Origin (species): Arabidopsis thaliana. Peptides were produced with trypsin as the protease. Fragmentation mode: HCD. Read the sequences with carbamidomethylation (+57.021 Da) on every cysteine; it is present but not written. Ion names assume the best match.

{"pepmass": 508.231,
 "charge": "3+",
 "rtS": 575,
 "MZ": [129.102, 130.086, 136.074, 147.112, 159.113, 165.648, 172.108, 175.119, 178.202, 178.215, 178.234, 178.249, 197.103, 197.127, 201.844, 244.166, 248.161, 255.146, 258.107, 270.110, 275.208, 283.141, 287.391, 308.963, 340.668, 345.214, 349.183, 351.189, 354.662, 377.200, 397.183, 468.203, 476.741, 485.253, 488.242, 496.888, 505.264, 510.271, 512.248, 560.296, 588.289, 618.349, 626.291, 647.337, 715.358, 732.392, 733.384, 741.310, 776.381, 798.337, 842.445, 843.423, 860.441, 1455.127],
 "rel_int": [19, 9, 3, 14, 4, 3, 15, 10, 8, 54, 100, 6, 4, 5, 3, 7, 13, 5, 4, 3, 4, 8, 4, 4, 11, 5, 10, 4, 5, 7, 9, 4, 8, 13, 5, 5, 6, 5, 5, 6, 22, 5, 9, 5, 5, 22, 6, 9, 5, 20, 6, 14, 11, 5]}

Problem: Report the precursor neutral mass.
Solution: The neutral mass is 1521.671 Da, from (m/z − 1.00728) × 3.

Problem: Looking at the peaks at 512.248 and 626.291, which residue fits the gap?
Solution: The interval measures 114.043 and matches asparagine (N), residue mass 114.043.

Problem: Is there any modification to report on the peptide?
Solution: None to report.

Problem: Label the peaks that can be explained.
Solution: 588.289 (b5) | 798.337 (y7) | 175.119 (y1) | 349.183 (y3) | 626.291 (y5) | 741.310 (y6) | 560.296 (a5) | 512.248 (y4) | 354.662 (b6-NH3^2) | 468.203 (y8^2) | 197.103 (b2-NH3) | 136.074 (immonium Y)

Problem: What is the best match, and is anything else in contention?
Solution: GRYPNHGDNYSSR
Probability correct: 99%

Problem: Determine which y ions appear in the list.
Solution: y1, y3, y4, y5, y6, y7 and y8.

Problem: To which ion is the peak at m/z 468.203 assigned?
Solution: Peak m/z 468.203 -> y8^2: the last 8 residues (HGDNYSSR), charge 2+.

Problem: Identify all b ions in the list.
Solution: b5.